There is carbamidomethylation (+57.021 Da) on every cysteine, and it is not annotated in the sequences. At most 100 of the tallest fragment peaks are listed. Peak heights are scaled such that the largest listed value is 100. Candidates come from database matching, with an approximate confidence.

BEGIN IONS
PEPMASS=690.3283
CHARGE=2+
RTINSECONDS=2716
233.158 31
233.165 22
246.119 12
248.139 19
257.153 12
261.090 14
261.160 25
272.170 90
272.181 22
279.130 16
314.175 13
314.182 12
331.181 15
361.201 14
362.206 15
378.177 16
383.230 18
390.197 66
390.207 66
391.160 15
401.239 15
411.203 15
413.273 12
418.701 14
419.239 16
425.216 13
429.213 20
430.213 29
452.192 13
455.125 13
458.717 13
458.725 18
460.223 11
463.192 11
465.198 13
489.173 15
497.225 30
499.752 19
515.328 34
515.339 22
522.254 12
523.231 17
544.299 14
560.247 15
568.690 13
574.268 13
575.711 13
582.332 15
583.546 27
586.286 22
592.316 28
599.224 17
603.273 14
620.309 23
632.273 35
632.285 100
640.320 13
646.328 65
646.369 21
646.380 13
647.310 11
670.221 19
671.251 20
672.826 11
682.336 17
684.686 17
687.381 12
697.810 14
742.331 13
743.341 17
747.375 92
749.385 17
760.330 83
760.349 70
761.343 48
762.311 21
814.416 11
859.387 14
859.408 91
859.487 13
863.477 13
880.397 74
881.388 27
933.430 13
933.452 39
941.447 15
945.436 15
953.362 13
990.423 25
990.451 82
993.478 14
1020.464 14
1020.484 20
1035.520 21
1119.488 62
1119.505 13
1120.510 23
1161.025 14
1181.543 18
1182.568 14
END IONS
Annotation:
233.165 a2
261.160 b2
272.170 y2
362.206 a3
390.207 b3
430.213 y7²⁺
560.247 y9²⁺
592.316 a5
620.309 b5
632.285 y5
742.331 y6-H2O
760.349 y6
859.408 y7
990.451 y8
1119.488 y9
Leading candidate: FLEMVQNMDPR [0.99]
Mods: none | Theoretical neutral mass: 1378.6373 Da | Precursor error: +3.4 ppm | Bond coverage: 6 of 10 | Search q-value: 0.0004 | Measured neutral mass: 1378.642 Da | Residues whose order the peaks leave open: F1-L2, N7-D9, P10-R11

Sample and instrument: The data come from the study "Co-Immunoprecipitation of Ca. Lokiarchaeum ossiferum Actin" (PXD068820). Derived from Candidatus Lokiarchaeum ossiferum. The study asks which proteins interact with the archaeal actin homologue (Lokiactin) in the Asgard archaeon Candidatus Lokiarchaeum ossiferum, as part of work on actin-dependent protrusion dynamics and crawling motility. Formaldehyde-crosslinked enrichment cultures were lysed, and Lokiactin complexes were immunoprecipitated with an anti-Lokiactin antibody, with IgG beads as the negative control, in replicate pull-downs. The sample: material: formaldehyde-crosslinked cell lysate; treatment: anti-Lokiactin antibody pull-down; extract: immunoprecipitation, on-bead digest. The proteins had been digested by trypsin. Measured on timsTOF HT.